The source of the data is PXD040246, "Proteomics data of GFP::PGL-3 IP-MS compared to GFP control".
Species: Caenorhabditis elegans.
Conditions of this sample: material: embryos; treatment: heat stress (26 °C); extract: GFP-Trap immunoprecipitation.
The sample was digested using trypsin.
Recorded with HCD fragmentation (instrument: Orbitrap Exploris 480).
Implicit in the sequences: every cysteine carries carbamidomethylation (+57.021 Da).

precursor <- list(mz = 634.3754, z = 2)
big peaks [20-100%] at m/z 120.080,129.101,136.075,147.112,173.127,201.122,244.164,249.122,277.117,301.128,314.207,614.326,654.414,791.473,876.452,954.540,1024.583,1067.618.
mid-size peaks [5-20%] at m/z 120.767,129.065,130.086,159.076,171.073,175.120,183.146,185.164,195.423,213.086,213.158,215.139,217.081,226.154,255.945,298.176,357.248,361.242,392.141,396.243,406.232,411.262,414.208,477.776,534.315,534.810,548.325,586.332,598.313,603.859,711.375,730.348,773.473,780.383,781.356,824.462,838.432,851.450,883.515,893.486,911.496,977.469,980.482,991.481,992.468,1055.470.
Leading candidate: SIIYHPSILPK
Confidence: near certain
Runners-up: none close
Modifications: none
Molecular formula: C61H98N14O15
Error: +2.1 ppm
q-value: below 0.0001
Source protein: 10-formyltetrahydrofolate dehydrogenase (alh-3, G5ECV9)
Precursor neutral mass: 1266.736 Da
Stretches of unproven order: S1-I2, S7-I8
What each peak is:
| m/z | ion |
|---|---|
| 129.101 | y1-H2O |
| 130.086 | y1-NH3 |
| 136.075 | Imm-Y |
| 147.112 | y1 |
| 173.127 | a2 |
| 201.122 | b2 |
| 226.154 | y2-H2O |
| 244.164 | y2 |
| 298.176 | int(PSI) |
| 301.128 | int(YH) |
| 314.207 | b3 |
| 357.248 | y3 |
| 396.243 | y7^2 |
| 477.776 | y8^2 |
| 534.315 | y9^2 |
| 586.332 | a5 |
| 614.326 | b5 |
| 654.414 | y6 |
| 711.375 | b6 |
| 773.473 | y7-H2O |
| 791.473 | y7 |
| 893.486 | b8-H2O |
| 911.496 | b8 |
| 954.540 | y8 |
| 1024.583 | b9 |
| 1067.618 | y9 |